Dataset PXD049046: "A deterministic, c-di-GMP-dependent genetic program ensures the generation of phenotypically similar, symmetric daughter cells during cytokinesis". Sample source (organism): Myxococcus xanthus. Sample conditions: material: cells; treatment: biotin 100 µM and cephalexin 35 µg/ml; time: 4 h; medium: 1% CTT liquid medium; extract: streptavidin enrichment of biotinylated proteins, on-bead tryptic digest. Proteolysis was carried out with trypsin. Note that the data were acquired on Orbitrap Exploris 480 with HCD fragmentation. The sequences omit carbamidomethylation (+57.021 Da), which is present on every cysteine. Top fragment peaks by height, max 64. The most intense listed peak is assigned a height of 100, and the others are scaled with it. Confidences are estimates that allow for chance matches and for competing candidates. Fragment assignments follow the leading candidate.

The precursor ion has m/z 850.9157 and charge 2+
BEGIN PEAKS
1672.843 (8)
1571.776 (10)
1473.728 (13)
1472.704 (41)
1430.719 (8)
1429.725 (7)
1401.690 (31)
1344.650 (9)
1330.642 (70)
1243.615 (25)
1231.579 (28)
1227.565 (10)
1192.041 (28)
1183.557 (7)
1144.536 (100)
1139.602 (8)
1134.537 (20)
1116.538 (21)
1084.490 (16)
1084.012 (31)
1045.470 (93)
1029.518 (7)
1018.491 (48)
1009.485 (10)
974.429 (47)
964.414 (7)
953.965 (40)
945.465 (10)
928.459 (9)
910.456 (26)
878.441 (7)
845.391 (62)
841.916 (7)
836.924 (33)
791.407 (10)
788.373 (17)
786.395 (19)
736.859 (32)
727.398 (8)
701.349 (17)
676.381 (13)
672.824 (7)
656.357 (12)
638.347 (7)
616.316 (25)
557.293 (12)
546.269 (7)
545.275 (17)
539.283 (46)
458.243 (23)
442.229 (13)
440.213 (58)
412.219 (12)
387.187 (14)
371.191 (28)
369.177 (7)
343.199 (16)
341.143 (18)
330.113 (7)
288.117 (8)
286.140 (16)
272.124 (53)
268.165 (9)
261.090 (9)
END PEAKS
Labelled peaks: 458.243 y3; 545.275 y4; 616.316 y5; 788.373 y7; 845.391 y8; 974.429 y9; 1045.470 y10; 1144.536 y11; 1243.615 y12; 1330.642 y13; 1429.725 y14; 272.124 b3; 371.191 b4; 557.293 b6; 656.357 b7; 727.398 b8; 440.213 b5-H2O; 539.283 b6-H2O; 638.347 b7-H2O; 343.199 a4; 841.916 p-H2O²⁺; 1430.719 y14+i
Putative IDs:
#1 N[Deamidated]GVVSVVAEGGDASPWR	98%
Chemical formula: C73H113N21O26
Calculated monoisotopic mass: 1699.8166 Da
Mass error: +0.2 ppm
Bonds covered: 11 of 16
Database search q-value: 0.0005
Order not shown by the fragments: N1-V3, G11-D12, P15-R17